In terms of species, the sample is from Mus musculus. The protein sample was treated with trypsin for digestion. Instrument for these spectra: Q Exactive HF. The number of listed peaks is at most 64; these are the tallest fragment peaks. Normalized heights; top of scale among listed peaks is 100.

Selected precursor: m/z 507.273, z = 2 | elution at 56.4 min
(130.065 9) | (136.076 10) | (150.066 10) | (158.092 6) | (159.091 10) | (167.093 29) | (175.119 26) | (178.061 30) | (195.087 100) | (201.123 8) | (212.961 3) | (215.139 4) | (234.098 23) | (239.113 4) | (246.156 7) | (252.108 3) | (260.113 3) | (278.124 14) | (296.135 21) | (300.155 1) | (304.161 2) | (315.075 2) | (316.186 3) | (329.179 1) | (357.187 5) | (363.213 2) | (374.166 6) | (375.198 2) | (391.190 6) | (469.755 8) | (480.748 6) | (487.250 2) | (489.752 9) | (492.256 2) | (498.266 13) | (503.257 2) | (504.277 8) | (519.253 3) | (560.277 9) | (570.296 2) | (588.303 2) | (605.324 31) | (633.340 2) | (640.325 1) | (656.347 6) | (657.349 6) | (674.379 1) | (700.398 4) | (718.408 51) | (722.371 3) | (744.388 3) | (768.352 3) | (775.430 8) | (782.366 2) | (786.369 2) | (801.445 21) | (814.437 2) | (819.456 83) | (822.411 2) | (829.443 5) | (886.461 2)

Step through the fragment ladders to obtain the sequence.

A neutral mass of 1012.531 Da follows from the precursor at m/z 507.273 with charge 2+.

Reading from the C-terminal end, the y series starts at water plus a proton (19.018):
y1 175.119: +156.101 = R
y2 304.161: +129.042 = E
y3 391.190: +87.029 = S
y4 504.277: +113.087 = L/I
y5 605.324: +101.047 = T
y6 718.408: +113.084 = L/I
y7 819.456: +101.048 = T
Step from the last y ion to MH+: 194.08 = possibly G + H

Series: b; read from: N-terminus; start: a proton (1.007):
b2 195.087: +194.080 = possibly G + H
b3 296.135: +101.048 = T

Together the steps give (194.080 Da)TLTLSER, with each open stretch written as its mass. Leu and Ile weigh the same, so both are written L.

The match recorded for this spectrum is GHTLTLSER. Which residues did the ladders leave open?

The gap of 194.080 is GH, calculated 194.080.
Calculated mass 1012.530 Da; observed 1012.531 Da.

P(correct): 99%
Interpreted peaks: y1-NH3 158.092, a2 167.093, y1 175.119, b2 195.087, LS internal 201.123, TL internal 215.139, HT internal 239.113, b3-H2O 278.124, b3 296.135, y2 304.161, TLT internal 316.186, y3-NH3 374.166, y3 391.190, y8-H2O 2+ 469.755, y4-NH3 487.250, b5-H2O 492.256, p-H2O 2+ 498.266, y4 504.277, y5-NH3 588.303, y5 605.324, y6-H2O 700.398, y6 718.408, y7-H2O 801.445, y7 819.456